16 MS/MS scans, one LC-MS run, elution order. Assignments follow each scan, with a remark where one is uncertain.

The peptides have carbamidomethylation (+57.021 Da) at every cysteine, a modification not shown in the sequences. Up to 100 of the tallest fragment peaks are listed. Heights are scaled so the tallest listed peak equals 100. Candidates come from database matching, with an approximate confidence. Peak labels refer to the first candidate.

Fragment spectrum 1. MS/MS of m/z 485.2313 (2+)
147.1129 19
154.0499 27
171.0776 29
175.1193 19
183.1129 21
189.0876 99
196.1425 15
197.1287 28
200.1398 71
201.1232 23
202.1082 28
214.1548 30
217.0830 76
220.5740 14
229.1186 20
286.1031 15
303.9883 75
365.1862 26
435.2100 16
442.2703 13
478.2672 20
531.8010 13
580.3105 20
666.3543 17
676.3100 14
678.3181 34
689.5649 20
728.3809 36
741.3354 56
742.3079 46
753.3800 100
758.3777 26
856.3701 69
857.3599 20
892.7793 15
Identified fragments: y1 +K (147.1129), y3 +SM (365.1862), y4 +L (478.2672), y6 +ST (666.3543), y7 +S (753.3800), b2 +SE (217.0830), b3-H2O (286.1031), a2 (189.0876)
Best match: SESSTLSMK - 85% / other - 15%

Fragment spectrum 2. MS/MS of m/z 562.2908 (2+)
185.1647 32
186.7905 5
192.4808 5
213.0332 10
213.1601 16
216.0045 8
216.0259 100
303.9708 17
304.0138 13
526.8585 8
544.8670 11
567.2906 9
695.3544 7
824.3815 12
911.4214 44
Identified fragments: y5 (567.2906), y6 +Q (695.3544), y7 +E (824.3815), y8 +S (911.4214), b2 +VL (213.1601), a2 (185.1647)
Best match: VLSEQSGTFR - 90%

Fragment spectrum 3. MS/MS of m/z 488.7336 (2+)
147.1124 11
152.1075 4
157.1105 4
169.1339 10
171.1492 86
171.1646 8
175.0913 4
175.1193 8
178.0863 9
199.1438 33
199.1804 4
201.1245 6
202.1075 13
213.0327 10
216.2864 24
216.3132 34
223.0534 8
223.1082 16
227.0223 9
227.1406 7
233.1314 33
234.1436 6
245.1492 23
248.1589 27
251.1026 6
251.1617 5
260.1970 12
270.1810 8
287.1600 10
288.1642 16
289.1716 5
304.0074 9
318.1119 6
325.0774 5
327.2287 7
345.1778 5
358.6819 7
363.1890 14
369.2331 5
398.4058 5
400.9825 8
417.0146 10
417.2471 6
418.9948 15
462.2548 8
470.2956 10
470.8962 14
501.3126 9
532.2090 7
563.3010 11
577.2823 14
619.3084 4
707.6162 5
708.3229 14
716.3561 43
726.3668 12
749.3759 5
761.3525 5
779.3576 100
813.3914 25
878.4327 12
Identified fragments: y1 +K (147.1124), y2 +S (234.1436), y3 +E (363.1890), y5 +SL (563.3010), y6 +Y (726.3668), y7 +S (813.3914), b2 +YS (251.1026), y3-H2O (345.1778), a2 (223.1082)
Best match: YSYSLESK - 90%

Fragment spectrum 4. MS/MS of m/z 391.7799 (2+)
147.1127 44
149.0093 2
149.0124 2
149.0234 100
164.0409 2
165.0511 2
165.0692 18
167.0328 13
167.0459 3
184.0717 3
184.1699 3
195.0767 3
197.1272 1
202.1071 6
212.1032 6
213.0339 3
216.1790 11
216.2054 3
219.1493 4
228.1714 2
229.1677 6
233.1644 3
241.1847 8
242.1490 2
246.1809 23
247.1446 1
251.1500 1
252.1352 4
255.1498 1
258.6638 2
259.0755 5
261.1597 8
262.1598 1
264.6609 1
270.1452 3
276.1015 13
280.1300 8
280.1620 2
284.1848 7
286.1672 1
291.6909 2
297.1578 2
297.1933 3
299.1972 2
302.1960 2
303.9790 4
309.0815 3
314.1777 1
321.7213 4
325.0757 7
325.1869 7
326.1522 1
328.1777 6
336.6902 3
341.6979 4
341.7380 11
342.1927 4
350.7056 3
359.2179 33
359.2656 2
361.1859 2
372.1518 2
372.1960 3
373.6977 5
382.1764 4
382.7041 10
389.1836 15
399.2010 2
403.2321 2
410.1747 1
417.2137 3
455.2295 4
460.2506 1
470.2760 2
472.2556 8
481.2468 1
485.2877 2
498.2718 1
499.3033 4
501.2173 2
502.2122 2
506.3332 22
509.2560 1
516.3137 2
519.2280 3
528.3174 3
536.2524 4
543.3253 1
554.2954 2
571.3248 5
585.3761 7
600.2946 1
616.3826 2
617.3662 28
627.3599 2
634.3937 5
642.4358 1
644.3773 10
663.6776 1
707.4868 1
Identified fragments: none made
Best match: not identified

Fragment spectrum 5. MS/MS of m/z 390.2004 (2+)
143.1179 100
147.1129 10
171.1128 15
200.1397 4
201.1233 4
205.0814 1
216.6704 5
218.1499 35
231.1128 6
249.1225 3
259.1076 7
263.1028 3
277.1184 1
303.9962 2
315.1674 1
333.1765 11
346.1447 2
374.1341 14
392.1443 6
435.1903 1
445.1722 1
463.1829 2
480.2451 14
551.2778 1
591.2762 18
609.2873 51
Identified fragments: y1 +K (147.1129), y2 +A (218.1499), y3 +D (333.1765), y4 +F (480.2451), y5 +E (609.2873), b2 +GI (171.1128), y2-H2O (200.1397), y2-NH3 (201.1233), y3-H2O (315.1674), y5-H2O (591.2762), a2 (143.1179), int(EF-CO) (249.1225), int(EF-H2O) (259.1076), int(FD) (263.1028), int(EF) (277.1184), int(EFD-H2O) (374.1341), int(EFD) (392.1443), int(EFDA) (463.1829)
Best match: GIEFDAK - 90%

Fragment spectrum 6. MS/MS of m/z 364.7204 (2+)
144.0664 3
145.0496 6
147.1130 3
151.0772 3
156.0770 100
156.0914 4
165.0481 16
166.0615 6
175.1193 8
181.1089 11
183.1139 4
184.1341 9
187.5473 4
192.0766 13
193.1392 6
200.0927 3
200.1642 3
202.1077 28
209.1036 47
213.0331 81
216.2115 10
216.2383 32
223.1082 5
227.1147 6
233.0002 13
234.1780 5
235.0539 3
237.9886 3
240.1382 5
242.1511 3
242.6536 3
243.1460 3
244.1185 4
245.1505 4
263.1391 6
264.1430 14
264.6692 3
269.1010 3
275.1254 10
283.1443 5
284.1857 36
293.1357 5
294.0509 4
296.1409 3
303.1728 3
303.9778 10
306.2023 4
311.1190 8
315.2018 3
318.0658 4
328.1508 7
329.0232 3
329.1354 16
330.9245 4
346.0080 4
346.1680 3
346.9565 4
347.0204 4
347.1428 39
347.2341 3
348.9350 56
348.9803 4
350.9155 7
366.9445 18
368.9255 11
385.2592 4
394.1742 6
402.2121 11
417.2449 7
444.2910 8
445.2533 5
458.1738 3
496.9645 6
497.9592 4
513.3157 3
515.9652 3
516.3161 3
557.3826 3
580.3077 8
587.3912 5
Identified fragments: none made
Best match: no reliable match

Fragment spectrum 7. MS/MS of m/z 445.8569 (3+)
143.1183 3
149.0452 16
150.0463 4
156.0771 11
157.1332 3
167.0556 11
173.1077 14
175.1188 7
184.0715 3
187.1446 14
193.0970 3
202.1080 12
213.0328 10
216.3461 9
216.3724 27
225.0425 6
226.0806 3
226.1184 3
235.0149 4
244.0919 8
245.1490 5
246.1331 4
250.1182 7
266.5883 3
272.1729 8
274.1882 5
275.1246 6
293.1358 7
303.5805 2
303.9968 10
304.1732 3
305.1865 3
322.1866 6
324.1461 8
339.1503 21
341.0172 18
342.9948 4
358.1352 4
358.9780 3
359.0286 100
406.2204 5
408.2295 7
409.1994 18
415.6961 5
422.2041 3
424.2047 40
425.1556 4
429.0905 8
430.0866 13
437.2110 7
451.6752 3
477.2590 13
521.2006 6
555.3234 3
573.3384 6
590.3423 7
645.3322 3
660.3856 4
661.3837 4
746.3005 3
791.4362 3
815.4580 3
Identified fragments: none made
Best match: no confident match

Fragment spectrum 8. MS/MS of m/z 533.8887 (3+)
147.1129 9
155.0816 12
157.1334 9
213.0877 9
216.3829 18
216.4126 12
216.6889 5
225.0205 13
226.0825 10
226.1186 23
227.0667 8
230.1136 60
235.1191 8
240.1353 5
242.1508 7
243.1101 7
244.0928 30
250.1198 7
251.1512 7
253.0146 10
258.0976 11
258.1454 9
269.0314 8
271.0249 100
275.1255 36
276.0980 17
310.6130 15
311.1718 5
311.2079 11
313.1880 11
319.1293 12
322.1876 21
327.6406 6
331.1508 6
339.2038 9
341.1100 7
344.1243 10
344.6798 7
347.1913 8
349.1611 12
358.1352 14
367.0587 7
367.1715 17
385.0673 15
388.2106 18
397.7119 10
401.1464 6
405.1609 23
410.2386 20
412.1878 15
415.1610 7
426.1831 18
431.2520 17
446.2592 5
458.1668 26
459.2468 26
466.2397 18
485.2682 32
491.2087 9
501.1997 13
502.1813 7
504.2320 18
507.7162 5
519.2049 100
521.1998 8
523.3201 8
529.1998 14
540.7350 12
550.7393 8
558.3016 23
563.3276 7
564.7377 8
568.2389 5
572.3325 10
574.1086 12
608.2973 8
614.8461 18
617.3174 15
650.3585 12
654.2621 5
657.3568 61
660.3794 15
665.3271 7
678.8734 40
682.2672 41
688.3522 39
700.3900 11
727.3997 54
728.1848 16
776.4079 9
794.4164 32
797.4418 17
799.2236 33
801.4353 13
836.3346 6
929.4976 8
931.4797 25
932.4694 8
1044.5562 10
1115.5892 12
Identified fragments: none made
Best match: not identified

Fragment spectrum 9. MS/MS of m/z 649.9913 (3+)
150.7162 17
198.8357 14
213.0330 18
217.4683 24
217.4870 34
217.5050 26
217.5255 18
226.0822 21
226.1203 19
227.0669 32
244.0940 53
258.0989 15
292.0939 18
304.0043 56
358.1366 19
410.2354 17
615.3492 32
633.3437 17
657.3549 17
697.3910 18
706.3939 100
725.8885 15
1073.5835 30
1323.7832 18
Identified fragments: none made
Best match: none found

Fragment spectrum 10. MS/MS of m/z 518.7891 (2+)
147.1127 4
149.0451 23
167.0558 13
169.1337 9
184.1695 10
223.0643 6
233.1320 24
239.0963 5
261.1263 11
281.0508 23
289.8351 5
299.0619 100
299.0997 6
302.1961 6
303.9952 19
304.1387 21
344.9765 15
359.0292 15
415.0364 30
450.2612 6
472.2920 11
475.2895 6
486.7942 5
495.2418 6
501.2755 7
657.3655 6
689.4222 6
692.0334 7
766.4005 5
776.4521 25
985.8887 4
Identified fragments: y1 +K (147.1127), y4 +SQL (475.2895), y6 +LT (689.4222), y7 +S (776.4521), b2 +M[+15.9949]L (261.1263), a2 (233.1320), parent-CH4SO^2+ (486.7942)
Best match: M[+15.9949]LSLTSQLK - 80% / other - 20%

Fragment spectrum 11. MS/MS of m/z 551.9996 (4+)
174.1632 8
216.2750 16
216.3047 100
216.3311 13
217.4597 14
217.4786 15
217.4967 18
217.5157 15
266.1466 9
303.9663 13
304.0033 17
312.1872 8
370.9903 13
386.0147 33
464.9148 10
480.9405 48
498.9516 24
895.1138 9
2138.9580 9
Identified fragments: none made
Best match: no reliable match

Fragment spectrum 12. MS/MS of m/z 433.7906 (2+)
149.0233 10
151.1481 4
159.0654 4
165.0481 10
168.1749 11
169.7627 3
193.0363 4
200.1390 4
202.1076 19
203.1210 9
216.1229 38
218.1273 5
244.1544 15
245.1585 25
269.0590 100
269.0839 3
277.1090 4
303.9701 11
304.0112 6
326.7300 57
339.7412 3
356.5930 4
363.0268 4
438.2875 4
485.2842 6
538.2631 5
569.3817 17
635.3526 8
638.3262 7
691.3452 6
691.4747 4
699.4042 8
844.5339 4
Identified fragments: none made
Best match: unidentified

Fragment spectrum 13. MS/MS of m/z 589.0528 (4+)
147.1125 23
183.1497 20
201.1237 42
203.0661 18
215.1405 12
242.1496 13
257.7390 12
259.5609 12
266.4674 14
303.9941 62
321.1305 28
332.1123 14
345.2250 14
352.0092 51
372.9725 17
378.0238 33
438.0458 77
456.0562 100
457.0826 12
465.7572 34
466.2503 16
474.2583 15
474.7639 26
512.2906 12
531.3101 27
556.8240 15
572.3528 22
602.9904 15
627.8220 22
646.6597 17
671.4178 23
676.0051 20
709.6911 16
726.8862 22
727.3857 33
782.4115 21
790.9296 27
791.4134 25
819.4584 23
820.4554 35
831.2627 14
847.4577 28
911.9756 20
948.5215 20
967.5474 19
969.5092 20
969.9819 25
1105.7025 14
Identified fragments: y1 +K (147.1125), y10^2+ (627.8220), y12^2+ +VV (726.8862), y13^2+ +Q (790.9296), y14^2+ +I (847.4577), y15^2+ +E (911.9756), y16^2+ +D (969.5092), y16^3+ (646.6597), y13-NH3^2+ (782.4115), y12^2+ iso1 (727.3857)
Best match: GGLTSDEIQVVHLDKEDEIQK - 85% / other - 15%

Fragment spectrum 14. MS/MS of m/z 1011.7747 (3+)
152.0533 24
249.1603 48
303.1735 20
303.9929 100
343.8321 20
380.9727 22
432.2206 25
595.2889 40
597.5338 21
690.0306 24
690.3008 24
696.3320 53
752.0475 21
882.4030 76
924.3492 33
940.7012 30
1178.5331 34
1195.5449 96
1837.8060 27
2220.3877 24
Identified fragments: y2 +QR (303.1735), y3 +E (432.2206), y4 +Y (595.2889), y5 +T (696.3320), y6 +W (882.4030), y9 +GQQ (1195.5449), y9-NH3 (1178.5331)
Best match: LNWDDRAMNDLEDSYGQQWTYEQR - 85% / other - 15%

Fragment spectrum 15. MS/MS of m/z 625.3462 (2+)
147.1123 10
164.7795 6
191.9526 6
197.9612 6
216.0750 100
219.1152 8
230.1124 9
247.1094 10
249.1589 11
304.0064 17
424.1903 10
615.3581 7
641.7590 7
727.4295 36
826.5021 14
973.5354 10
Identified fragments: y1 +K (147.1123), y6 (727.4295), y7 +V (826.5021), y8 +M[+15.9949] (973.5354), b3 +LYM[+15.9949] (424.1903), a2 (249.1589)
Best match: LYM[+15.9949]VPLEQLK - 90%

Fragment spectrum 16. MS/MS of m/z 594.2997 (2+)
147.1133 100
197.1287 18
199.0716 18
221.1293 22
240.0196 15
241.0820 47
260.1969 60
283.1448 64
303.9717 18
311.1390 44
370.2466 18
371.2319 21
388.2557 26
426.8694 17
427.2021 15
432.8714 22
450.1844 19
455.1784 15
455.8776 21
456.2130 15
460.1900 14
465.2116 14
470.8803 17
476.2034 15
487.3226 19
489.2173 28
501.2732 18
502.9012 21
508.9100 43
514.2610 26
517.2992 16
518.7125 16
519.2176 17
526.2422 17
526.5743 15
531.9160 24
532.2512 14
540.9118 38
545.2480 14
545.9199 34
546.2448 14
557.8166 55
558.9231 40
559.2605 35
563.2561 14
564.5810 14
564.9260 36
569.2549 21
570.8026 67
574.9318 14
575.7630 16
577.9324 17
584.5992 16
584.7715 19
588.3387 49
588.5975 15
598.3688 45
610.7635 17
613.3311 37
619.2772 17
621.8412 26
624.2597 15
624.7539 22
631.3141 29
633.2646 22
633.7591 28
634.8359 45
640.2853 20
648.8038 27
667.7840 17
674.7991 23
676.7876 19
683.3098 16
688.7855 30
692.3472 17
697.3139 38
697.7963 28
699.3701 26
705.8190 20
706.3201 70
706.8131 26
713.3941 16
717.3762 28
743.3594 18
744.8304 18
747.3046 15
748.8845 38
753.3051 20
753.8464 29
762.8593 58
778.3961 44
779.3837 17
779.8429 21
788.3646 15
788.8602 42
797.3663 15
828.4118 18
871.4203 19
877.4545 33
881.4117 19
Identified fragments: y1 +K (147.1133), y6 (631.3141), y7 +F (778.3961), y8 +V (877.4545), b2 +YF (311.1390), a2 (283.1448)
Best match: YFVFGPIGCK - 40% / other - 60%

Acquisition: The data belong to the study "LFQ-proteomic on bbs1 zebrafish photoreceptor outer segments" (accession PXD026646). Taxon: Danio rerio. Sample details: material: photoreceptor outer segments (retina); genotype: wild type sibling; time: adult, 5 months; extract: sucrose gradient enriched outer segments. Cleavage enzyme: trypsin. Which instrument and fragmentation? Q Exactive HF and HCD.